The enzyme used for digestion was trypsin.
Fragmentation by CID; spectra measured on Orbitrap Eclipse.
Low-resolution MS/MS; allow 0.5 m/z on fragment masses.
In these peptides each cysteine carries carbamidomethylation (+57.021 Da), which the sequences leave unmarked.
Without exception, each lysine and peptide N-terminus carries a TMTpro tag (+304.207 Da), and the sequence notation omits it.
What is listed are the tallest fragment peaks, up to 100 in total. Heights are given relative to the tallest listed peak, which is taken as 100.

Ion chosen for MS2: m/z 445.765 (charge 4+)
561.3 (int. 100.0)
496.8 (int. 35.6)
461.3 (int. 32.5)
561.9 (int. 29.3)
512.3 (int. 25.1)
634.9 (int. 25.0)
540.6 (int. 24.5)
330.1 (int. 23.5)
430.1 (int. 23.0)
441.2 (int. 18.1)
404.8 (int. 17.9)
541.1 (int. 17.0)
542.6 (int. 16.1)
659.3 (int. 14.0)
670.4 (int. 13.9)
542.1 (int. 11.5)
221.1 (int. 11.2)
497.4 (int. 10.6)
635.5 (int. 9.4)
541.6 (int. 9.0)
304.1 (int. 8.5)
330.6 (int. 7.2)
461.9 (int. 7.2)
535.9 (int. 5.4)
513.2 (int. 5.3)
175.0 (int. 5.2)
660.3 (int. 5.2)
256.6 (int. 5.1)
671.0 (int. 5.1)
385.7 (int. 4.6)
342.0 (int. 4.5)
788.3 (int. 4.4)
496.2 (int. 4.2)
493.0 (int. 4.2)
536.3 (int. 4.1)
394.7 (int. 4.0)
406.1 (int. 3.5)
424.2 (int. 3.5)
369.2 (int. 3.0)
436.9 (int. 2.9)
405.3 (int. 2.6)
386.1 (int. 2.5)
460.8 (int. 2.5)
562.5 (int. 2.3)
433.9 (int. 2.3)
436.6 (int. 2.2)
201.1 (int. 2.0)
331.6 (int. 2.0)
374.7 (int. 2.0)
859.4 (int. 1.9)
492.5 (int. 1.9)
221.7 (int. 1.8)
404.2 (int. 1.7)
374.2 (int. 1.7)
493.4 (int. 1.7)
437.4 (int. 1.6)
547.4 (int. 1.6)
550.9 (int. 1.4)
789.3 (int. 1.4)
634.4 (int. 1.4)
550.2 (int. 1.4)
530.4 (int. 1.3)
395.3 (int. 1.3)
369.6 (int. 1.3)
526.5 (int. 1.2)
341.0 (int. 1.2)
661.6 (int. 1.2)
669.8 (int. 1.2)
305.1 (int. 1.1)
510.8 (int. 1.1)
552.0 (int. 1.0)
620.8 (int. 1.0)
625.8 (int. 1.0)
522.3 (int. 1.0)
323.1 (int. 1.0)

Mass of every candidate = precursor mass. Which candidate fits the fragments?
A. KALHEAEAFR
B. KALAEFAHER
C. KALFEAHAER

The answer is KALAEFAHER, option B. How many b and y ions does each candidate match? 9 for A, 22 for B and 13 for C.

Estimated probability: 0.99
Identified fragments: 175.0 (y(1)), 304.1 (y(2)), 441.2 (y(3)), 512.3 (y(4)), 659.3 (y(5)), 330.1 (y(5)(2+)), 788.3 (y(6)), 394.7 (y(6)(2+)), 430.1 (y(7)(2+)), 404.8 (b(2)(2+)), 461.3 (b(3)(2+)), 496.8 (b(4)(2+)), 561.3 (b(5)(2+)), 634.9 (b(6)(2+)), 670.4 (b(7)(2+)), 424.2 (y(3)-NH3), 513.2 (y(4)+i), 660.3 (y(5)+i), 789.3 (y(6)+i)